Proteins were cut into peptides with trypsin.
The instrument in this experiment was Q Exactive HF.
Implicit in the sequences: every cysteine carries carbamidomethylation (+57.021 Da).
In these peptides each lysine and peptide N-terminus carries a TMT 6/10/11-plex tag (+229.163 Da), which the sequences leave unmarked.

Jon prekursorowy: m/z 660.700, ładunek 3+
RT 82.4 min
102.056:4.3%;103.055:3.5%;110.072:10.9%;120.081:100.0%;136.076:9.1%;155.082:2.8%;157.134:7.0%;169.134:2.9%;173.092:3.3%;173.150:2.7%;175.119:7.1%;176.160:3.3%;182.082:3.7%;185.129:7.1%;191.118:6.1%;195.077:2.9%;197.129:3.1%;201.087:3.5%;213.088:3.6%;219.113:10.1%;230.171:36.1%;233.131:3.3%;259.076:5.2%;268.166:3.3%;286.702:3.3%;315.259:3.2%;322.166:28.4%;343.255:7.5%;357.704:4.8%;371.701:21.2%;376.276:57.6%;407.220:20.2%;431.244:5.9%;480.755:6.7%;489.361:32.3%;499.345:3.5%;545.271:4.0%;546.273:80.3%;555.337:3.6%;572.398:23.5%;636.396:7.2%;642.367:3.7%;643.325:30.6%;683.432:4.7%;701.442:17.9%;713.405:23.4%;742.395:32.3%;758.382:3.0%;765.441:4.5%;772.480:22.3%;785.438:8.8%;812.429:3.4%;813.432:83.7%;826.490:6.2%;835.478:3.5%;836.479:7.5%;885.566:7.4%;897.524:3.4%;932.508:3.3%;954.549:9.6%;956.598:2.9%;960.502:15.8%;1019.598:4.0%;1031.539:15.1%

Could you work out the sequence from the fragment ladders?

Precursor m/z = 660.700, charge = 3+, neutral mass = 1979.078 Da.

y series, read from the C-terminus, beginning at water plus a proton (19.018):
y1 376.276: +357.258 = K(+229.16)
y2 489.361: +113.085 = L/I
y3 636.396: +147.035 = M(+15.99)
y4 765.441: +129.045 = E
y5 836.479: +71.038 = A
Subtract the last y ion from the whole peptide (MH+): 1143.61 = an unassigned stretch

b ions read from the N-terminal end; the starting point is a proton (1.007):
b2 431.244: +430.237 = possibly N + S, after taking off the terminal +229.16
b3 546.273: +115.029 = D
b4 643.325: +97.052 = P
b5 742.395: +99.070 = V
b6 813.432: +71.037 = A
b7 960.502: +147.070 = F
b8 1031.539: +71.037 = A

The complement of y 836.479 lies 113.07 from b 1031.539: L/I

Together the steps give (430.237 Da)DPVAFALAEM[Oxidation]LK, with each open stretch written as its mass. Mass does not tell L from I, so L stands for either.

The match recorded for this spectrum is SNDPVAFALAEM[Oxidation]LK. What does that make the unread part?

Gap 430.237 -> [TMT6plex]-SN (430.238)
Total: 1979.080 Da calculated, 1979.078 Da from the precursor.

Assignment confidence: 0.90
Assigned peaks: Imm-E at 102.056, Imm-F at 120.081, internal AL-CO at 157.134, internal PV-CO at 169.134, internal AE-CO at 173.092, internal AL at 185.129, internal AF-CO at 191.118, internal PV at 197.129, internal AE at 201.087, internal DP at 213.088, internal AF at 219.113, intact tag at 230.171, internal PVA at 268.166, y1 at 376.276, b2 at 431.244, y2 at 489.361, b3 at 546.273, y3-CH4SO at 572.398, y3 at 636.396, b4 at 643.325, y4-CH4SO at 701.442, b5 at 742.395, y4 at 765.441, y5-CH4SO at 772.480, a6 at 785.438, b6 at 813.432, y5 at 836.479, y6-CH4SO at 885.566, a7 at 932.508, y7-CH4SO at 956.598, b7 at 960.502, b8 at 1031.539